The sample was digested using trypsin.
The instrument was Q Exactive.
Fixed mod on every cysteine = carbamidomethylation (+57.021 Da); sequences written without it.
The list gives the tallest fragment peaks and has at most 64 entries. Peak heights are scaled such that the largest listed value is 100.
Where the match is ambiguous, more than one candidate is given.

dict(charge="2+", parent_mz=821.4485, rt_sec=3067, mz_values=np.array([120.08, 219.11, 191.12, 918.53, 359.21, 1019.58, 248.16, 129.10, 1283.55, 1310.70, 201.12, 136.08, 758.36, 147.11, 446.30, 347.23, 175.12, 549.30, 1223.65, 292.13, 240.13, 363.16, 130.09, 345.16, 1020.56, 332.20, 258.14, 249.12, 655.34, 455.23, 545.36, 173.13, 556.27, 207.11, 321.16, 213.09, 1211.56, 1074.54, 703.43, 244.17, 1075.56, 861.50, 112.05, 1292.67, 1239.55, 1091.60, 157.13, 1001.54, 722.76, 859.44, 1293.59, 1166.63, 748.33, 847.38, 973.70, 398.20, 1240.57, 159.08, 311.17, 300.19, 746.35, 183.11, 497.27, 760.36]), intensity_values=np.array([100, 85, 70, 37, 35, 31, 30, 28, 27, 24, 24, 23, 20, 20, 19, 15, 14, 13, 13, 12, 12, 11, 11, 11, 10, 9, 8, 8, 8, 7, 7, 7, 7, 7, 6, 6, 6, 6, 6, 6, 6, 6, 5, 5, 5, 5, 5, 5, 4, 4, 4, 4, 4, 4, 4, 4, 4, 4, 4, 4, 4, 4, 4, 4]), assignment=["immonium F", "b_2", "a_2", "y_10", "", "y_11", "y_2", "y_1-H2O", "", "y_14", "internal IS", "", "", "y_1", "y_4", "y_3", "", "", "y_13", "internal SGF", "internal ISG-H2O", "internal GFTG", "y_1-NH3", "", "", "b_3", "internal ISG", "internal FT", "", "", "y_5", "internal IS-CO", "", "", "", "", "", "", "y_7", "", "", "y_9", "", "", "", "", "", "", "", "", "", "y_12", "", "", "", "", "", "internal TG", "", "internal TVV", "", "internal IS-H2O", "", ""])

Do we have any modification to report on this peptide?
No reportable modification.

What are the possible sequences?
AFISGFTGSAGTVVVTK (confident, 99%)

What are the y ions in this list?
y1, y2, y3, y4, y5, y7, y9, y10, y11, y12, y13 and y14.

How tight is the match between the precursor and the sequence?
Theory gives m/z 821.4460; the error is then +3.1 ppm.

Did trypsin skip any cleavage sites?
No site was missed.

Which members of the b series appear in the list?
b2 and b3.